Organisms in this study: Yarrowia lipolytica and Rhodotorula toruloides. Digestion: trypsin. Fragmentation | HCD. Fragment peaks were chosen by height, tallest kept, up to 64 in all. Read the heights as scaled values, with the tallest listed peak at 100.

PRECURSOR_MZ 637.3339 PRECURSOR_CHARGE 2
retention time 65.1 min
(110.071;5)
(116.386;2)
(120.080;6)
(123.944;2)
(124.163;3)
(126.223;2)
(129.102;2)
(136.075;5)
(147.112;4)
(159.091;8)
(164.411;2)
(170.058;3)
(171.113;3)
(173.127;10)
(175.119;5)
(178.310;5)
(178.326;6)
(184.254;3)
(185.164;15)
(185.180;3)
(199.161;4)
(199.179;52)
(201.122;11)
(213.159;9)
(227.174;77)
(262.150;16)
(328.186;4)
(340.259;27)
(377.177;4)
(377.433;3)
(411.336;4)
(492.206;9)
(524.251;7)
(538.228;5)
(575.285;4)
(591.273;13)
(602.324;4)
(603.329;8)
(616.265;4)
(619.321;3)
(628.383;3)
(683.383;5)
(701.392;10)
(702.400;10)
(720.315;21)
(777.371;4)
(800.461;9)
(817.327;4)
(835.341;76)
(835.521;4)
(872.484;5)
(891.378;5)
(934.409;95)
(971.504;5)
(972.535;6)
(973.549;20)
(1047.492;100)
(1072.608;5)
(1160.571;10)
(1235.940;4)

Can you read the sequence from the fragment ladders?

In neutral form, the 2+ precursor at m/z 637.3339 has a mass of 1272.653 Da.

For the y series, read from the C-terminus and start from water plus a proton (19.018):
y1 175.119: +156.101 = R
y2 262.150: +87.031 = S
y3 377.177: +115.027 = D
y4 492.206: +115.029 = D
y5 591.273: +99.067 = V
y6 720.315: +129.042 = E
y7 835.341: +115.026 = D
y8 934.409: +99.068 = V
y9 1047.492: +113.083 = L/I
y10 1160.571: +113.079 = L/I
From the last y ion up to MH+: 113.09 = L/I

b ladder, starting at 1.007 for a proton, read from the N-terminus:
b2 227.174: +226.167 = maybe L/I + L/I
b3 340.259: +113.085 = L/I

This spectrum was matched to ILIVDEVDDSR, which has a computed mass of 1272.656 Da. Note that the steps do not separate L from I.

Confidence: 99%
Fragment assignments: 175.119 (y1 +R), 262.150 (y2 +S), 377.177 (y3 +D), 492.206 (y4 +D), 591.273 (y5 +V), 720.315 (y6 +E), 835.341 (y7 +D), 934.409 (y8 +V), 1047.492 (y9 +I), 524.251 (y9^2), 1160.571 (y10 +L), 227.174 (b2 +IL), 340.259 (b3 +I), 817.327 (y7-H2O), 199.179 (a2), 185.164 (internal IV-CO), 213.159 (internal IV), 328.186 (internal IVD)